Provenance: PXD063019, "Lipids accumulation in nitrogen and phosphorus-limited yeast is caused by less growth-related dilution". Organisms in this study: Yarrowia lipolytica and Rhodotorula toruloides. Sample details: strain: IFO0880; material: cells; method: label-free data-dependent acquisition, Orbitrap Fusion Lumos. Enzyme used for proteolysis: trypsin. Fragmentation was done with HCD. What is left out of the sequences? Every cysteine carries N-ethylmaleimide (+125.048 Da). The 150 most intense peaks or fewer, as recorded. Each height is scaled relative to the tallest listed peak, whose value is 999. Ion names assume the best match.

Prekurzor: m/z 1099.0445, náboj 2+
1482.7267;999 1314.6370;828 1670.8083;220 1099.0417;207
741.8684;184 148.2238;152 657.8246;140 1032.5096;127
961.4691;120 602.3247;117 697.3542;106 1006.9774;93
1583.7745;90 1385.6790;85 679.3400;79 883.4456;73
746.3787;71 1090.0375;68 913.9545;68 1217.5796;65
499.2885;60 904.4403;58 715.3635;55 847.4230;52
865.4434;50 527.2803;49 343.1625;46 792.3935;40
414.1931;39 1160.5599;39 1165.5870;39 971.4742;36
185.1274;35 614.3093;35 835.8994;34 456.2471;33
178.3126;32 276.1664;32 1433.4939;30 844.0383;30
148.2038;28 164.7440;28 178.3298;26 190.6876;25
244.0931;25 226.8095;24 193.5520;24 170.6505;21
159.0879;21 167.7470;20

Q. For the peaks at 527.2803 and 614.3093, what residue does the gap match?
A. The gap equals 87.0290 and corresponds to serine (S), which has a residue mass of 87.0320.

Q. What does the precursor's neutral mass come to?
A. The value is 2196.074 Da, the product of (m/z − 1.00728) and 2.

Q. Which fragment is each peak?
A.
b2: 185.1274
int(ADG): 244.0931
y2: 276.1664
int(ADGV): 343.1625
a6: 499.2885
b6: 527.2803
y5: 602.3247
b7: 614.3093
y15^2: 657.8246
b8-18: 697.3542
b8: 715.3635
y17^2: 741.8684
y7: 746.3787
y18^2: 792.3935
y19^2: 835.8994
y8: 847.4230
b10-18: 865.4434
b10: 883.4456
y9: 904.4403
y21^2: 913.9545
y10: 961.4691
y22^2: 971.4742
y23^2: 1006.9774
y11: 1032.5096
precursor-18^2: 1090.0375
precursor^2: 1099.0417
y13: 1160.5599
b14: 1165.5870
y14: 1217.5796
y15: 1314.6370
y16: 1385.6790
y17: 1482.7267
y18: 1583.7745
y19: 1670.8083

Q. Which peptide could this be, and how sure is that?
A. LAADGVSTPAPGGAAGGTGSPTQTR (0.99)

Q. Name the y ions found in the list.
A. y2, y5, y7, y8, y9, y10, y11, y13, y14, y15, y16, y17, y18, y19, y21, y22 and y23.

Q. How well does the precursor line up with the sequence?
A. Error -1.2 ppm vs. calculated m/z 1099.0458.

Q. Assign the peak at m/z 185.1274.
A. What appears at m/z 185.1274 is b2, namely the first 2 residues (LA), charge 1+.